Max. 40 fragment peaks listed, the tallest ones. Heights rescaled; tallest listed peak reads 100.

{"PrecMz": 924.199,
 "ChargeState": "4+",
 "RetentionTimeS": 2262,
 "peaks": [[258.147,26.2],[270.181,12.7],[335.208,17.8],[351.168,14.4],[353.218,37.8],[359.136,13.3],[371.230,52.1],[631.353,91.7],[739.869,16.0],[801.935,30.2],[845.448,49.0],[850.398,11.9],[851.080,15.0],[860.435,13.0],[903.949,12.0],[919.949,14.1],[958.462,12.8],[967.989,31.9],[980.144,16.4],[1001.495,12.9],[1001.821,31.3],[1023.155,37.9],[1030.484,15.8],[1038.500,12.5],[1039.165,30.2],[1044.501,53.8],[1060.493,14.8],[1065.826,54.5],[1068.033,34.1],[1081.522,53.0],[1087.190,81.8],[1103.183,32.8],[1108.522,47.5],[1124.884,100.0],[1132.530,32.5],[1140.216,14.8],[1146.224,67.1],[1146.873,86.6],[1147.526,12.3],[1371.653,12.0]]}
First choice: EKLQEEM[+15.9949]LQREEAENTLQSFRQDVDNASLAR
Conf.: probable
Modified residues: oxidation on M7; Monoisotopic mass: 3692.7700 Da; Bonds covered: 11 of 30; Source protein: Vimentin (VIM, P08670); Position in protein: 187-217; Organism: Homo sapiens; Order taken from the database: E1-K2, E5-E11, A13-E14, N15-T16, S19-D23, V24-D25, N26-R31
Peak assignments:
631.353: y_6
845.448: y_8
739.869: y_13 2+
860.435: y_15 2+
967.989: y_17 2+
1068.033: y_19 2+
1132.530: y_20 2+
1065.826: y_27 3+
1146.224: y_29 3+
258.147: b_2
371.230: b_3
1044.501: b_17 2+
1108.522: b_18 2+
353.218: b_3-H2O
919.949: prec-NH3 4+

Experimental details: The sample was obtained from Homo sapiens. Experimental condition: strain: primary adipose-derived stem cells; medium: StemPro E8 serum- and albumin-free medium; time: 24 h preconditioning; method: nanoUPLC C18 reversed phase, Q Exactive Plus, positive mode, label-free. Proteins were digested with trypsin. Fragmentation technique: HCD.